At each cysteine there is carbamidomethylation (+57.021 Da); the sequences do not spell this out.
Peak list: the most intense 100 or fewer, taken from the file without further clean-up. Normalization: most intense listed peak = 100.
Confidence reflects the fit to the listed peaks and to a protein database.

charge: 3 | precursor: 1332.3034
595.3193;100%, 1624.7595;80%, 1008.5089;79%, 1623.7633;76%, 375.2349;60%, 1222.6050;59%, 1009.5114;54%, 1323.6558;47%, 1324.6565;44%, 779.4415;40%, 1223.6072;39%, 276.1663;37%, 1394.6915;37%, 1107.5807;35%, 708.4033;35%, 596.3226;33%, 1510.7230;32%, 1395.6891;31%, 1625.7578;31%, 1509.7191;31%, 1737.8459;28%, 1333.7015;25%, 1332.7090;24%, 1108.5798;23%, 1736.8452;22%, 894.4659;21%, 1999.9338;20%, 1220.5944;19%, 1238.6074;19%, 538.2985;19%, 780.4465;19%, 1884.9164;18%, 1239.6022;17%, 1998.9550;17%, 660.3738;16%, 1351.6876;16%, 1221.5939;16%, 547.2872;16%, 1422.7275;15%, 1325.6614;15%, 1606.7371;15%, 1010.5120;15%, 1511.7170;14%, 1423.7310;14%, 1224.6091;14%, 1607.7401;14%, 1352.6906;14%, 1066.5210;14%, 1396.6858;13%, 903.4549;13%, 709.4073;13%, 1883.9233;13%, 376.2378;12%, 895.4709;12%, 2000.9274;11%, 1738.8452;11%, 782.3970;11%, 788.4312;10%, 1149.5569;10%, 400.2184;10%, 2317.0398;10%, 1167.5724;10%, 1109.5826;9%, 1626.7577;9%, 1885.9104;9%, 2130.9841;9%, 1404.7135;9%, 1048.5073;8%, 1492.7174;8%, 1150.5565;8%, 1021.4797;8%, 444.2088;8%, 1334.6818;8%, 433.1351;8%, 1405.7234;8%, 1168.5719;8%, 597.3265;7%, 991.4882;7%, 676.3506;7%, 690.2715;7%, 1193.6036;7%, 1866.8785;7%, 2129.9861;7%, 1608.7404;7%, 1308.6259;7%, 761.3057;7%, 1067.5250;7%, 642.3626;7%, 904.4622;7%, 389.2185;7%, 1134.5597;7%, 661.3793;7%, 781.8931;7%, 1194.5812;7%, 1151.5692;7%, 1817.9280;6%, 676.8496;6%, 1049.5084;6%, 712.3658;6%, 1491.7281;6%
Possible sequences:
- ASLQFLQN[Deamidated]YTALASAVDAMDFINDATDVNDALGYVTR (confidence 0.95)
Formula: C175H268N44O61S
Error: -1.5 ppm
Protein: Collagen alpha-1(VI) chain (COL6A1, P12109)
Observed mass: 3993.888 Da
Peak annotations: 276.1663 -> y2, 375.2349 -> y3, 376.2378 -> y3 iso1, 389.2185 -> internal-LQF, 400.2184 -> b4, 538.2985 -> y4, 547.2872 -> b5, 595.3193 -> y5, 596.3226 -> y5 iso1, 597.3265 -> y5 iso2, 642.3626 -> b6-H2O, 660.3738 -> b6, 661.3793 -> b6 iso1, 708.4033 -> y6, 709.4073 -> y6 iso1, 779.4415 -> y7, 780.4465 -> y7 iso1, 788.4312 -> b7, 894.4659 -> y8, 895.4709 -> y8 iso1, 903.4549 -> b8, 904.4622 -> b8 iso1, 991.4882 -> y9-NH3, 1008.5089 -> y9, 1009.5114 -> y9 iso1, 1010.5120 -> y9 iso2, 1048.5073 -> b9-H2O, 1049.5084 -> b9-H2O iso1, 1066.5210 -> b9, 1067.5250 -> b9 iso1, 1107.5807 -> y10, 1108.5798 -> y10 iso1, 1109.5826 -> y10 iso2, 1149.5569 -> b10-H2O, 1150.5565 -> b10-H2O iso1, 1151.5692 -> b10-H2O iso2, 1167.5724 -> b10, 1168.5719 -> b10 iso1, 1220.5944 -> b11-H2O, 1221.5939 -> b11-H2O iso1, 1222.6050 -> y11, 1223.6072 -> y11 iso1, 1224.6091 -> y11 iso2, 1238.6074 -> b11, 1239.6022 -> b11 iso1, 1308.6259 -> y36^3, 1323.6558 -> y12, 1324.6565 -> y12 iso1, 1325.6614 -> y12 iso2, 1351.6876 -> b12, 1352.6906 -> b12 iso1, 1394.6915 -> y13, 1395.6891 -> y13 iso1, 1396.6858 -> y13 iso2, 1404.7135 -> b13-H2O, 1405.7234 -> b13-H2O iso1, 1422.7275 -> b13, 1423.7310 -> b13 iso1, 1509.7191 -> y14, 1510.7230 -> y14 iso1, 1511.7170 -> y14 iso2, 1606.7371 -> y15-NH3, 1607.7401 -> y15-NH3 iso1, 1608.7404 -> y15-NH3 iso2, 1623.7633 -> y15, 1624.7595 -> y15 iso1, 1625.7578 -> y15 iso2, 1626.7577 -> y15 iso3, 1736.8452 -> y16, 1737.8459 -> y16 iso1, 1738.8452 -> y16 iso2, 1866.8785 -> y17-NH3, 1883.9233 -> y17, 1884.9164 -> y17 iso1, 1885.9104 -> y17 iso2, 1998.9550 -> y18, 2129.9861 -> y19, 2130.9841 -> y19 iso1

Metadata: Species of origin: Homo sapiens. Sample details: material: lung tissue; clinical group: lung adenocarcinoma tumor; method: nanoLC-MS/MS, Q Exactive Plus, data-dependent, label-free. Peptides were generated by digestion with trypsin. Method used for fragmentation: HCD.